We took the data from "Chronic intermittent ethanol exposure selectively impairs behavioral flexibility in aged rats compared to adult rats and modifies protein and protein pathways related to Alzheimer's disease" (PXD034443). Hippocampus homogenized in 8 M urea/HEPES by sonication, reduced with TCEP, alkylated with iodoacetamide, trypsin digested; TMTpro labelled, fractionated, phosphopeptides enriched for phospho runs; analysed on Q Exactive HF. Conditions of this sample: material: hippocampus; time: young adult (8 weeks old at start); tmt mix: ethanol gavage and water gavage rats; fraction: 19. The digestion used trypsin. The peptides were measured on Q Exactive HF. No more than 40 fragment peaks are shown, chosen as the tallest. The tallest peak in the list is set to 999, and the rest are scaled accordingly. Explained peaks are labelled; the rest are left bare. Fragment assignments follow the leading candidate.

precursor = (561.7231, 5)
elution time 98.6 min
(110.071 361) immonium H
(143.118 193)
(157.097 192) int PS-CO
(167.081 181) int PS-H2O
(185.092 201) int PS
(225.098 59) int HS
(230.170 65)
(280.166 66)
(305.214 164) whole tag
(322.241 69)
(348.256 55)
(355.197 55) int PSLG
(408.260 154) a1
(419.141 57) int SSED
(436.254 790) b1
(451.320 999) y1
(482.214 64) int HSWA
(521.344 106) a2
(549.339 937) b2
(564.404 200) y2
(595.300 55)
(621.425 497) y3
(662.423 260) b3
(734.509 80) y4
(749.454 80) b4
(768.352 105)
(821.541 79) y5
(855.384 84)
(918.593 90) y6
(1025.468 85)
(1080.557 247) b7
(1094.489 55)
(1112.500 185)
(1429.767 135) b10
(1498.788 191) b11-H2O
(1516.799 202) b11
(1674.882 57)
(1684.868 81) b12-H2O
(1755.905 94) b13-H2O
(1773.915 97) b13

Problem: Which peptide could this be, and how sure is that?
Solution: (tmtpro)-MLISSEDVLHSWAIPSLGLK(tmtpro)
Confidence: firm